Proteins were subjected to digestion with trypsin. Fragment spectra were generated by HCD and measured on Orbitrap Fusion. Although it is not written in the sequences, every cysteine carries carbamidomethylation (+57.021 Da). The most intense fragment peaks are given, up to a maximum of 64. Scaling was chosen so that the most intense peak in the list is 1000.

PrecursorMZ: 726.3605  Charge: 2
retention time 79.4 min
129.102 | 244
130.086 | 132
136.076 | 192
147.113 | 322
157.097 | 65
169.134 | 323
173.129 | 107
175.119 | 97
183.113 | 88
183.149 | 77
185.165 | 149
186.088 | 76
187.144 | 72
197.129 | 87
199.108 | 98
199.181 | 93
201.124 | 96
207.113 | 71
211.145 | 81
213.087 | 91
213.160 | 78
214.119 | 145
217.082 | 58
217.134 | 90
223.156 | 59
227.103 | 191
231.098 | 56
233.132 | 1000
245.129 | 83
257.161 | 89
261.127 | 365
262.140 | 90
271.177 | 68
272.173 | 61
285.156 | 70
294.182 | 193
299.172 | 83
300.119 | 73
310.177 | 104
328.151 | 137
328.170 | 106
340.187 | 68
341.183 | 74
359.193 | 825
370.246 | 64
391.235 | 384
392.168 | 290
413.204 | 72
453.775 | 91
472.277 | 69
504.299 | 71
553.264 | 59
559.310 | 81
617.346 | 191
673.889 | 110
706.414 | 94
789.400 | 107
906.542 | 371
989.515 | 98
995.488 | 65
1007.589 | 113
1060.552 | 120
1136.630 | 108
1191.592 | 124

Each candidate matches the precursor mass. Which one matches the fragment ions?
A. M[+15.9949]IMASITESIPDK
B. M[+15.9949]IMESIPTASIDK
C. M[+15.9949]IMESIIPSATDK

A: M[+15.9949]IMASITESIPDK. Number of matched b and y ions: 11 for A, 6 for B and 6 for C.

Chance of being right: 99%
Annotated peaks: 129.102 is y1-H2O | 130.086 is y1-NH3 | 147.113 is y1 | 197.129 is b2-CH4SO | 233.132 is a2 | 261.127 is b2 | 262.140 is y2 | 328.170 is b3-CH4SO | 341.183 is y3-H2O | 359.193 is y3 | 392.168 is b3 | 413.204 is int. SIPD | 472.277 is y4 | 559.310 is y5 | 789.400 is y7 | 989.515 is y9 | 1060.552 is y10 | 1191.592 is y11